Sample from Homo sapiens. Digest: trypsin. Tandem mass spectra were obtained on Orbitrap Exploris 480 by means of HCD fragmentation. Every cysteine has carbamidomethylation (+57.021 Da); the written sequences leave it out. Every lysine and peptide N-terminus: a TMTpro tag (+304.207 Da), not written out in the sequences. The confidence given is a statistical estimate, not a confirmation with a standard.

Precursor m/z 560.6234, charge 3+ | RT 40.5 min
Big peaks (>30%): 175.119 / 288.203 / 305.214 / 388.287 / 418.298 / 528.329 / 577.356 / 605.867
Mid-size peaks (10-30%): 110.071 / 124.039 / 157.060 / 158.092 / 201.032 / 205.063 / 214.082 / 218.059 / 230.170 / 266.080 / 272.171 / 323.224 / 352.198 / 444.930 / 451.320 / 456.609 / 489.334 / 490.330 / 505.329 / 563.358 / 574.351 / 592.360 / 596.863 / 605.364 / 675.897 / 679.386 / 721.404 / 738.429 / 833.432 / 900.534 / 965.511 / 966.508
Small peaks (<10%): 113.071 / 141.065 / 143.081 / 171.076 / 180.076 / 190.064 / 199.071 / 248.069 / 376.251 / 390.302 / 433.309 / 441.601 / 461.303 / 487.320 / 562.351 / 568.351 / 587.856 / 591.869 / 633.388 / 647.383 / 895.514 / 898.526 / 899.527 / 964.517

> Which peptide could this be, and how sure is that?
LSSEKGM[Oxidation]GCS - 0.99

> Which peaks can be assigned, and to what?
y2-18	248.069
y2	266.080
tag ion	305.214
a1	390.302
b1	418.298
b2-18	487.320
b2	505.329
b5-18^2+	568.351
b3-18	574.351
b5^2+	577.356
b3	592.360
b6-18^2+	596.863
b6^2+	605.867
b7^2+	679.386
b4	721.404

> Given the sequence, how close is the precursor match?
Calc. m/z 560.6245, error -1.9 ppm.